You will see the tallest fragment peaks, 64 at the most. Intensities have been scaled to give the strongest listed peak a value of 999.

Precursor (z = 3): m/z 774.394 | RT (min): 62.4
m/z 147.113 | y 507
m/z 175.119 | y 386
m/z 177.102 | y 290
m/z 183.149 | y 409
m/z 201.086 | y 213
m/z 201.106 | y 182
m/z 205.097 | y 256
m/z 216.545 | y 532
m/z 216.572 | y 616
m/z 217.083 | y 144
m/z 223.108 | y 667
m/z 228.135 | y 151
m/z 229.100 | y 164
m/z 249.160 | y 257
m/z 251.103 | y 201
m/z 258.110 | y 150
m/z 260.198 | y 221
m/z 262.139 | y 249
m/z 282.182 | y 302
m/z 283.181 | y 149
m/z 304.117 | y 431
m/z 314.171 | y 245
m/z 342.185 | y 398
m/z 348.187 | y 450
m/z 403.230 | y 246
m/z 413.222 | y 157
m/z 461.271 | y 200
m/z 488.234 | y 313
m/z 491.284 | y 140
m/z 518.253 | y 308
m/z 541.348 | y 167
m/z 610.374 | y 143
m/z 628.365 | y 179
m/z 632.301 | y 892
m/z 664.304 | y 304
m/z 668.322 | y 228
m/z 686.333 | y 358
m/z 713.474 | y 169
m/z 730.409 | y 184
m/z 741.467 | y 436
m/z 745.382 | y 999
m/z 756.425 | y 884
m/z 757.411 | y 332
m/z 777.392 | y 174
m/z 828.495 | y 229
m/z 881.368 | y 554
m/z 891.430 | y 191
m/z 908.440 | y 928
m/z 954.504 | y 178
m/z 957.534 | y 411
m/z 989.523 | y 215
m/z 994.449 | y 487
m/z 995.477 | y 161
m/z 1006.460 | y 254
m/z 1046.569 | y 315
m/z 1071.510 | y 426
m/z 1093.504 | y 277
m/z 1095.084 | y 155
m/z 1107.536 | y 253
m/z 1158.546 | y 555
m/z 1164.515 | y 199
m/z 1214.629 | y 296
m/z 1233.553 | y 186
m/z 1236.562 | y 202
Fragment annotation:
- 147.113: y1
- 262.139: y2
- 491.284: y4
- 881.368: y7
- 994.449: y8
- 1107.536: y9
- 1236.562: y10
- 541.348: b5
- 741.467: b7
- 828.495: b8
- 957.534: b9
- 1214.629: b11
- 995.477: y17-17(2+)
- 610.374: b6-18
Top hit: RGTLLSLSEQELLDC[+57.0215]DKTDK
Probability correct: 0.99
Alternatives: nothing close
Modified residues: carbamidomethylation on C15
Theoretical neutral mass: 2320.1580 Da
Intensity explained: 20%
Source protein: Cathepsin F (CTSF, Q0VCU3)
Protein's organism: Bos taurus
Measured neutral mass: 2320.160 Da
Order not fixed by the main ion series: R1-L5, S6-L7, D14-D16, K17-T18

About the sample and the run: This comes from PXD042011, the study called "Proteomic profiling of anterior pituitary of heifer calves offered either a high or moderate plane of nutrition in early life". Taxonomy: Bos taurus. The study asks how an enhanced plane of nutrition in early life affects the anterior pituitary proteome of heifer calves. Calves were fed a high or moderate plane of nutrition from 3 to 21 weeks of age. Anterior pituitary tissue was then harvested for label-free proteomics. Conditions of this sample: material: anterior pituitary; time: 21 weeks of age. Digestion: trypsin. Recorded with HCD fragmentation (instrument: Q Exactive HF).